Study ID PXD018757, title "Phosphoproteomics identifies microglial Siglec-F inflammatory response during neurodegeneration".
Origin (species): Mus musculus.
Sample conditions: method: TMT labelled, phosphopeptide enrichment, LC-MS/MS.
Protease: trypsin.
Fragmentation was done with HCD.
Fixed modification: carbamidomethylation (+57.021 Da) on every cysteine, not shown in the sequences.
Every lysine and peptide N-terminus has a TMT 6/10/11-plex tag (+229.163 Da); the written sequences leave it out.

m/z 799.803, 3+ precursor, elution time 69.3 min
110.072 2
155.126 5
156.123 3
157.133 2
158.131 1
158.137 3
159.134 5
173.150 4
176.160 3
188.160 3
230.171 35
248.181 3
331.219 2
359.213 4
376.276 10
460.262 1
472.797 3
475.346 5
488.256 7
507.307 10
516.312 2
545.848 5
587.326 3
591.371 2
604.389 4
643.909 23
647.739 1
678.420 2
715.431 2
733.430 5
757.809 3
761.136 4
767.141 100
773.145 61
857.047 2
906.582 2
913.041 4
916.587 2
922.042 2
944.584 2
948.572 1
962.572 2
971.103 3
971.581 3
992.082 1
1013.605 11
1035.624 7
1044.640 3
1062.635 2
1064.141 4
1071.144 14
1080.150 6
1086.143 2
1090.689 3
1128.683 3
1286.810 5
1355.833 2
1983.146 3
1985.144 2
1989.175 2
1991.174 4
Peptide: EEVKS[Phospho]PVKEEVK (confident)
PTMs: phosphorylation on S5 | Intensity explained: 61% | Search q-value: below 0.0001 | Source protein: Neurofilament heavy polypeptide (Nefh, P19246) | Position in protein: 884-895
What each peak is:
y1 376.276
y2 475.346
y3 604.389
y4 733.430
y5 1090.689
y5^2 545.848
y7 1286.810
y7^2 643.909
b1 359.213
b2 488.256
b3 587.326
b4 944.584
b4^2 472.797
y8-H3PO4 1355.833
y8-H3PO4^2 678.420
y9-H3PO4^2 857.047
y10-H3PO4^2 906.582
y11-H3PO4^2 971.103
b5-H3PO4 1013.605
b5-H3PO4^2 507.307
b10-H3PO4^2 913.041
b11-H3PO4^2 962.572
a1 331.219
a2 460.262
a4 916.587
precursor-H3PO4^3 767.141
whole tag 230.171